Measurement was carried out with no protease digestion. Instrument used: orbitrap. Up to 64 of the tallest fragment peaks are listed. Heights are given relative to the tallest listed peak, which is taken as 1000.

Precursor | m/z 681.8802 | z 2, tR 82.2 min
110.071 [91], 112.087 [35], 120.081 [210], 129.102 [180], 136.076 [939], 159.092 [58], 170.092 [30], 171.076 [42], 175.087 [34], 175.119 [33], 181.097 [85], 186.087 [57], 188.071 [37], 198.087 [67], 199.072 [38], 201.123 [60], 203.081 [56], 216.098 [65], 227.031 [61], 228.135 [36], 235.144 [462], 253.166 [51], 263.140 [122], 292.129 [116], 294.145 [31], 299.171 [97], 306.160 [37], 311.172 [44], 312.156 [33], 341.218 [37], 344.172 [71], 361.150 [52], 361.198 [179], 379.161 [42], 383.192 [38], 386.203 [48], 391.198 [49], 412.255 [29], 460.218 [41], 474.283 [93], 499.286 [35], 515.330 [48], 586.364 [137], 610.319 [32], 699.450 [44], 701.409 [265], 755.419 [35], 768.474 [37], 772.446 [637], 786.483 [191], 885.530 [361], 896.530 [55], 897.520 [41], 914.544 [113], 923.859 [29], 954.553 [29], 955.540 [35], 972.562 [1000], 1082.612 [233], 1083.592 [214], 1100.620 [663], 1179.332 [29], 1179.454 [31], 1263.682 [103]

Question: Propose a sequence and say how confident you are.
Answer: VYQSLANLIRW
Conf.: confident, 99%

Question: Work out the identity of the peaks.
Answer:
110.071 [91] ?, 112.087 [35] imm(R-NH3), 120.081 [210] ?, 129.102 [180] ?, 136.076 [939] imm(Y), 159.092 [58] imm(W), 170.092 [30] ?, 171.076 [42] ?, 175.087 [34] ?, 175.119 [33] ?, 181.097 [85] ?, 186.087 [57] internal AN, 188.071 [37] ?, 198.087 [67] internal QS-H2O, 199.072 [38] ?, 201.123 [60] internal SL, 203.081 [56] ?, 216.098 [65] internal QS, 227.031 [61] ?, 228.135 [36] internal NL, 235.144 [462] a2, 253.166 [51] ?, 263.140 [122] b2, 292.129 [116] internal YQ, 294.145 [31] ?, 299.171 [97] internal LAN, 306.160 [37] ?, 311.172 [44] ?, 312.156 [33] ?, 341.218 [37] internal NLI, 344.172 [71] y2-NH3, 361.150 [52] internal YQS-H2O, 361.198 [179] y2, 379.161 [42] internal YQS, 383.192 [38] ?, 386.203 [48] internal SLAN, 391.198 [49] b3, 412.255 [29] internal LANL, 460.218 [41] b4-H2O, 474.283 [93] y3, 499.286 [35] ?, 515.330 [48] ?, 586.364 [137] ?, 610.319 [32] ?, 699.450 [44] ?, 701.409 [265] y5, 755.419 [35] y6-NH3, 768.474 [37] ?, 772.446 [637] y6, 786.483 [191] ?, 885.530 [361] y7, 896.530 [55] ?, 897.520 [41] ?, 914.544 [113] ?, 923.859 [29] ?, 954.553 [29] y8-H2O, 955.540 [35] y8-NH3, 972.562 [1000] y8, 1082.612 [233] y9-H2O, 1083.592 [214] y9-NH3, 1100.620 [663] y9, 1179.332 [29] ?, 1179.454 [31] ?, 1263.682 [103] y10

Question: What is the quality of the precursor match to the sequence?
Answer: The theoretical value, m/z 681.8801, yields a relative error of +0.2 ppm.

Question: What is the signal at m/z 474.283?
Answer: The signal at m/z 474.283 is annotated y3: the last 3 residues (IRW), charge 1+.